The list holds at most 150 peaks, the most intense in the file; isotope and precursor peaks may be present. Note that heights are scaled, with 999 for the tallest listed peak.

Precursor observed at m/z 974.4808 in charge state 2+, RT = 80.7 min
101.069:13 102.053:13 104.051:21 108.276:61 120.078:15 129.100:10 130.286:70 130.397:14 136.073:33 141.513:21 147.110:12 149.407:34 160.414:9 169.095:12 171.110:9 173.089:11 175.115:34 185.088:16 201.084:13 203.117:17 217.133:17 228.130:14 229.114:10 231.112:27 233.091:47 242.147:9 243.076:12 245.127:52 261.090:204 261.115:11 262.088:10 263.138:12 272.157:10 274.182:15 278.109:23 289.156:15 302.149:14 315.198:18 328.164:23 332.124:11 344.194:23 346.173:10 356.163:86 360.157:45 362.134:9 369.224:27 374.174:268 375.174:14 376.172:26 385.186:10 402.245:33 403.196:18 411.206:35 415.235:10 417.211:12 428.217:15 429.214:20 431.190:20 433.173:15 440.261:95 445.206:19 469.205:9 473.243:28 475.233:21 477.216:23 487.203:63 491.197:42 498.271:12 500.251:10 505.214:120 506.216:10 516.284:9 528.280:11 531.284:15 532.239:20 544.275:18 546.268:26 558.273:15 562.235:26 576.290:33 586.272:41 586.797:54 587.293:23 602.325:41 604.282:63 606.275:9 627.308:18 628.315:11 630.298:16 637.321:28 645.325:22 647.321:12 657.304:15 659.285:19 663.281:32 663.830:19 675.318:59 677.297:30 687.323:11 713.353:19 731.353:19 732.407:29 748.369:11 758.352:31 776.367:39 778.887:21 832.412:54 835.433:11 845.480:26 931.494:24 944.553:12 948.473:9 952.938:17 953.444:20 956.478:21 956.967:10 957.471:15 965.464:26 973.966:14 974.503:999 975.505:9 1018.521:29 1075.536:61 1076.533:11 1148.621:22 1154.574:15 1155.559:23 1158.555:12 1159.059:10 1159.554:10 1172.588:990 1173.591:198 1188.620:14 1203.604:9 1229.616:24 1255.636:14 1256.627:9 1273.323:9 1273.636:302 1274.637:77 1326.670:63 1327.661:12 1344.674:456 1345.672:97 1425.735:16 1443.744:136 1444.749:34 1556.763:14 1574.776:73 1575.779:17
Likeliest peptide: EMIMVATPGSVTEAELNR
Confidence: almost certain
Calculated mass: 1946.9441 Da
Bond coverage: 12 of 17
Source protein: Alpha-MPP (AXG93_2931s1140, A0A176VX73)
Protein positions: 409-426
Species: Marchantia polymorpha
Stretches of unproven order: E1-M2, S10-V11, T12-E13, L16-R18
Fragment assignments: a1 at 102.053; immonium M at 104.051; b2 at 261.090; b3-H2O at 356.163; b3 at 374.174; b3 isotope at 375.174; int(MIM) at 376.172; y3 at 402.245; int(IMVA) at 415.235; a4 at 477.216; b4-H2O at 487.203; b4 at 505.214; b4 isotope at 506.216; y4 at 531.284; a5 at 576.290; b5-H2O at 586.272; y11²⁺ at 586.797; y11²⁺ isotope at 587.293; y5 at 602.325; b5 at 604.282; y12²⁺ at 637.321; a6 at 647.321; b6-H2O at 657.304; y13-H2O²⁺ at 663.830; b6 at 675.318; y6-H2O at 713.353; a7 at 748.369; b7-H2O at 758.352; b7 at 776.367; y15-H2O²⁺ at 778.887; y7 at 832.412; y16-H2O²⁺ at 835.433; precursor-H2O²⁺ at 965.464; y9 at 1018.521; y10 at 1075.536; y10 isotope at 1076.533; y11-H2O at 1154.574; y11-NH3 at 1155.559; y11 at 1172.588; y11 isotope at 1173.591; y12-H2O at 1255.636; y12 at 1273.636; y12 isotope at 1274.637; y13-H2O at 1326.670; y13 at 1344.674; y13 isotope at 1345.672; y14-H2O at 1425.735; y14 at 1443.744; y14 isotope at 1444.749; y15-H2O at 1556.763; y15 at 1574.776; y15 isotope at 1575.779

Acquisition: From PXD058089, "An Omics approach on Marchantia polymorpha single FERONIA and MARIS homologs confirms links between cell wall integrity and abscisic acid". Organism(s): Marchantia polymorpha. Sample details: run type: fraction series; material: thallus with rhizoids; pooled conditions: Tak-1, Tak-2, Mpfer-1, Mpmri-1; extract: strong cation exchange fractionation; fraction: SCX fraction 5. Digest: trypsin. These are HCD spectra acquired on Q Exactive Plus.